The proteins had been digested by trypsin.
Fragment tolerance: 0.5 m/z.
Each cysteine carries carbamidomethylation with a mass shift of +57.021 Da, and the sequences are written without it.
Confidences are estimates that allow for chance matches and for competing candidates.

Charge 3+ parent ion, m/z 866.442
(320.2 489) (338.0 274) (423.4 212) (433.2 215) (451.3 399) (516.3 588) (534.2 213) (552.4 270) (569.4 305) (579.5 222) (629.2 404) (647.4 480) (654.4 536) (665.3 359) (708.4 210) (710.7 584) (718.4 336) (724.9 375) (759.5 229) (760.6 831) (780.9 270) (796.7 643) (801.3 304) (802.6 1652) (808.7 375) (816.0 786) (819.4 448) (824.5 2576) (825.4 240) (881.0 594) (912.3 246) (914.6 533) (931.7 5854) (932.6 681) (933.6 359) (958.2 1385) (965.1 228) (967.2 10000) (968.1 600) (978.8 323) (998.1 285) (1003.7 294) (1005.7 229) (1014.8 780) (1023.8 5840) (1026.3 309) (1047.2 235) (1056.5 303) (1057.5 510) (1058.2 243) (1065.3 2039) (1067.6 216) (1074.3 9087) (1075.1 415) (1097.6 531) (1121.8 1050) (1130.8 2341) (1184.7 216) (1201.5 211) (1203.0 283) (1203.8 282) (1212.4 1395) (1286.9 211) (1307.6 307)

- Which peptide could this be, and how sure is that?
  SSYLTLATLQAYTSMHLFFQFK
Confidence in the match: 0.99

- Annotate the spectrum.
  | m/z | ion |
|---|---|
| 569.4 | y4 |
| 1097.6 | y8 |
| 1184.7 | y9 |
| 724.9 | y11^2+ |
| 760.6 | y12^2+ |
| 824.5 | y13^2+ |
| 881.0 | y14^2+ |
| 931.7 | y15^2+ |
| 967.2 | y16^2+ |
| 1023.8 | y17^2+ |
| 1074.3 | y18^2+ |
| 1130.8 | y19^2+ |
| 1212.4 | y20^2+ |
| 338.0 | b3 |
| 451.3 | b4 |
| 665.3 | b6 |
| 958.2 | y16-18^2+ |
| 1065.3 | y18-18^2+ |
| 1121.8 | y19-18^2+ |
| 802.6 | y20-18^3+ |
| 320.2 | b3-18 |
| 433.2 | b4-18 |
| 534.2 | b5-18 |
| 647.4 | b6-18 |
| 718.4 | b7-18 |

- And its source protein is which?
  Neurexin-3 (Nrxn3, Q6P9K9, Mus musculus), residues 879 to 900 (not unique: other genes encoding it, 3).

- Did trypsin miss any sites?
  Zero missed sites.

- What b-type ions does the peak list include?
  b3, b4 and b6.

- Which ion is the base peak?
  m/z 967.2 is due to y16^2+, that is, the last 16 residues (ATLQAYTSMHLFFQFK), charge 2+.